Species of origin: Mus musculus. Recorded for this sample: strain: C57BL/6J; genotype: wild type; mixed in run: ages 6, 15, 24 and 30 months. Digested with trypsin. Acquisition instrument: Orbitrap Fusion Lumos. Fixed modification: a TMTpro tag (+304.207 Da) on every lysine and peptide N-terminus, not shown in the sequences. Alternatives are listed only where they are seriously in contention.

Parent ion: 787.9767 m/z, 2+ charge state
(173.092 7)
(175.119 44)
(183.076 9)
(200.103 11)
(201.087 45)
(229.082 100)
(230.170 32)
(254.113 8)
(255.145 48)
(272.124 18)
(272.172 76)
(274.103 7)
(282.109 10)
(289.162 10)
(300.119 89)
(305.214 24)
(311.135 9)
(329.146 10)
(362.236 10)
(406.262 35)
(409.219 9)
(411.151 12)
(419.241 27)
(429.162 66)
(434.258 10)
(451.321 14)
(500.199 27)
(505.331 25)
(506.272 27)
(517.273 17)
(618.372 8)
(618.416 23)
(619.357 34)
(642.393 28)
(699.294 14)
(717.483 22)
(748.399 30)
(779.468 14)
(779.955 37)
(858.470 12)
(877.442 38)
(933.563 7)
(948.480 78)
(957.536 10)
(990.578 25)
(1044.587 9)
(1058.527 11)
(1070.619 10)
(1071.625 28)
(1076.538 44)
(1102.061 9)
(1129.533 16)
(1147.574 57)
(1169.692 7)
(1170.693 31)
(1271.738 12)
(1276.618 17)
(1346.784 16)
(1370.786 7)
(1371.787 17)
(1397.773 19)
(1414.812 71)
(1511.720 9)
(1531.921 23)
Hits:
1. TVLVSEGIVTPR	0.99
Calculated monoisotopic mass: 1573.9364 Da
Mass error: +1.6 ppm
Intensity explained: 26%
Backbone bonds with an ion: 8 of 11
Protein match: Low-density lipoprotein receptor-related protein 2 (Lrp2, A2ARV4)
Residues: 2227-2238
Taxon: Mus musculus
Neutral mass: 1573.939 Da
Assignments:
175.12 → y1
255.15 → y2-NH3
272.17 → y2
274.10 → internal SEG
305.21 → cleaved tag
406.26 → b1
505.33 → b2
618.42 → b3
642.39 → y6
717.48 → b4
779.47 → prec-NH3 2+
858.47 → y8
933.56 → b6
957.54 → y9
990.58 → b7
1070.62 → y10
1169.69 → y11